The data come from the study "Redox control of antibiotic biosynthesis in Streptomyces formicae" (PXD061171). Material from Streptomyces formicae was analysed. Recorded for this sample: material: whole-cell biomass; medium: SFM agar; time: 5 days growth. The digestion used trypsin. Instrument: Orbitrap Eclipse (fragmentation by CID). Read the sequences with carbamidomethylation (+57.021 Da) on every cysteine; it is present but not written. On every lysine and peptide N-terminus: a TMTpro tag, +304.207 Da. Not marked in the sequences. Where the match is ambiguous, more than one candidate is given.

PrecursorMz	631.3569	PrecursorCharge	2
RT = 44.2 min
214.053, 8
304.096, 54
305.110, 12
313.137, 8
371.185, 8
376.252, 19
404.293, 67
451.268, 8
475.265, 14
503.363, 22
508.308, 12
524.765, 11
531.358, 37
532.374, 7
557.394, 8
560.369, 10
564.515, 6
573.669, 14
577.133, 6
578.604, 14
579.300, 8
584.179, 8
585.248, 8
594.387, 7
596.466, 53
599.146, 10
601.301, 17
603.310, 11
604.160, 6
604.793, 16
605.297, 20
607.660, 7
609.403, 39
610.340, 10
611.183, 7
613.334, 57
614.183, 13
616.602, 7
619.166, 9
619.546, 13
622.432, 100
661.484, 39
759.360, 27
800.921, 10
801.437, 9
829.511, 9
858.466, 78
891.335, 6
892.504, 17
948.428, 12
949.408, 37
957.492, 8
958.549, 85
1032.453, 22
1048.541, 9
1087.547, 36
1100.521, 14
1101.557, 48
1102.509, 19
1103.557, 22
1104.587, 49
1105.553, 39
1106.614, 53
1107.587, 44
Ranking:
1. VVGTPAEER, 0.99
PTMs: only the fixed ones; Elemental formula: C48[13C]7H93N13[15N]2O18; Theoretical neutral mass: 1260.6999 Da; Precursor mass error: -0.5 ppm; Matched intensity: 17%; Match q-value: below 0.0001; From protein: Peptidase M20 domain-containing protein 2 (KY5_3422c, A0A291Q9G8); Protein positions: 127-135
Fragment matches:
  601.301 y5
  759.360 y7 +GT
  404.293 b1 +V
  503.363 b2 +V
  560.369 b3 +G
  829.511 b6 +TPA
  958.549 b7 +E
  371.185 y7-H2O^2
  532.374 a3